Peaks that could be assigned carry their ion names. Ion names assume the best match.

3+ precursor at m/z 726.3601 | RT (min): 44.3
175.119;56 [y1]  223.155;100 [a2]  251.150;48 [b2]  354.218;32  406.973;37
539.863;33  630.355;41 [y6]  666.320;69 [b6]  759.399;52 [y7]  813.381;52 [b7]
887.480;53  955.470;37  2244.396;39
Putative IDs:
#1 HIDTAQFYANEKEVGDAIR - 0.90
Modifications: none
Chemical formula: C95H145N27O32
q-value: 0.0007

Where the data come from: Taxon: Aspergillus brasiliensis CBS 101740. Shotgun proteomics compared Aspergillus brasiliensis conidia exposed to a high-fluence pulsed-light treatment (xenon lamp) with untreated conidia, to assess molecular alterations such as oxidative damage. Four biological replicates per condition, label-free. Conditions of this sample: strain: CBS 101740; material: conidia; treatment: pulsed light; dose: 1.24 J/cm2. Enzyme: trypsin. Spectra from Q Exactive HF.